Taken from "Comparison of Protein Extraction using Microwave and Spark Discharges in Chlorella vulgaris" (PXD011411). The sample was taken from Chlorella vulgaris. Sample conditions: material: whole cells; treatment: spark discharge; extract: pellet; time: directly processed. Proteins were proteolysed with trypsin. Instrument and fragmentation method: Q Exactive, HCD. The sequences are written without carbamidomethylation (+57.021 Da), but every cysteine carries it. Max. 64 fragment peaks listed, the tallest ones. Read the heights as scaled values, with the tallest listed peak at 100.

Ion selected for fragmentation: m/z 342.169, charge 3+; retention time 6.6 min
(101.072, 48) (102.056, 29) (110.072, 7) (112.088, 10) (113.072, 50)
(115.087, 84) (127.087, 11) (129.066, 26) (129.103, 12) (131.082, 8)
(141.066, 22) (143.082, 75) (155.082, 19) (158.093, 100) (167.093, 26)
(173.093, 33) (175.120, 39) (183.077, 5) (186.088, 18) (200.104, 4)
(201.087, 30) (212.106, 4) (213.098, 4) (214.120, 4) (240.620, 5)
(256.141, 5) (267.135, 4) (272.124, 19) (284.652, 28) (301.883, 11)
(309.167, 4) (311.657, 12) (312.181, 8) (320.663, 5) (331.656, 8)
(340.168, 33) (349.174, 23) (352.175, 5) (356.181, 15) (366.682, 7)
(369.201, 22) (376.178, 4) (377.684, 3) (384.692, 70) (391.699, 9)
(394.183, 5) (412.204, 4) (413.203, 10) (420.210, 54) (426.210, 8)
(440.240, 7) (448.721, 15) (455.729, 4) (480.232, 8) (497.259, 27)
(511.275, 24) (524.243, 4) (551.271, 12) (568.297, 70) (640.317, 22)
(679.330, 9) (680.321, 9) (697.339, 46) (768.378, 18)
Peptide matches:
1) GAQAEGHQAR: almost certain, 99%
Modifications: none; Chemical formula: C40H65N17O15; Calculated mass: 1023.4846 Da; Explained intensity: 52%; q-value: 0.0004; From protein: Uncharacterized protein (D9Q98_010060, A0A9D4YWS9); Order taken from the database: G1-A2, H7-A9
Labelled peaks: 101.072 a2, 102.056 immonium E, 110.072 immonium H, 112.088 immonium R-NH3, 129.066 b2, 158.093 y1-NH3, 173.093 int(AE-CO), 175.120 y1, 183.077 int(AE-H2O), 200.104 int(AQ), 201.087 int(AE), 256.141 y4²⁺, 284.652 y5²⁺, 340.168 y6-H2O²⁺, 349.174 y6²⁺, 376.178 y7-NH3²⁺, 384.692 y7²⁺, 394.183 int(GHQA), 448.721 y8²⁺, 511.275 y4, 551.271 y5-NH3, 568.297 y5, 679.330 y6-H2O, 697.339 y6, 768.378 y7